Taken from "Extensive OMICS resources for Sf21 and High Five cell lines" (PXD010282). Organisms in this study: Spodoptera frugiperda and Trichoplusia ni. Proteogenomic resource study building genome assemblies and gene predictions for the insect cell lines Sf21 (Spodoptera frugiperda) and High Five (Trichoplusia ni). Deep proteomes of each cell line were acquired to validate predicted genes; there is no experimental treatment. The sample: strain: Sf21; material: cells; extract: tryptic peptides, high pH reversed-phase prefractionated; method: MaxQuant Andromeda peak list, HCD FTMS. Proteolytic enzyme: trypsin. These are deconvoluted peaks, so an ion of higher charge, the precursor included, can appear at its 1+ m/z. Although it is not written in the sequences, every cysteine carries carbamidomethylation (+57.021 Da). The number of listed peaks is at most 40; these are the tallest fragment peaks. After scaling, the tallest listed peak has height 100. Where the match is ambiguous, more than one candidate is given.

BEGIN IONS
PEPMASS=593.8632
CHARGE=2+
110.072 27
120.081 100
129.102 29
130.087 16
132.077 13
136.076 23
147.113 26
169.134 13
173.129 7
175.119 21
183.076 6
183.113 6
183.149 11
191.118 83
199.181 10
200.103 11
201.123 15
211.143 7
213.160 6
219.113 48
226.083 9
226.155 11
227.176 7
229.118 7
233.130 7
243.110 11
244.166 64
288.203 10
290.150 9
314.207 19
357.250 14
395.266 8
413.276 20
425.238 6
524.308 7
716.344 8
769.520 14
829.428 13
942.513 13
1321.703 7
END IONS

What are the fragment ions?
147.113 [y_1+ +K], 244.166 [y_2+ +P], 357.250 [y_3+ +I], 769.520 [y_7+], 219.113 [b_2+ +AF], 290.150 [b_3+ +A], 129.102 [y_1-H2O+], 130.087 [y_1-NH3+], 226.155 [y_2-H2O+], 191.118 [a_2+], 173.129 [SL-CO internal], 183.113 [SL-H2O internal], 183.149 [IP-CO internal], 199.181 [LL-CO internal], 200.103 [AQ internal], 201.123 [SL internal], 211.143 [IP internal], 213.160 [LV internal], 227.176 [LL internal], 314.207 [SLL internal], 413.276 [SLLV internal], 120.081 [imm F]

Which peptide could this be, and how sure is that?
AFAQSLLVIPK 99%

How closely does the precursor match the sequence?
Calc. m/z 593.8633, error -0.3 ppm.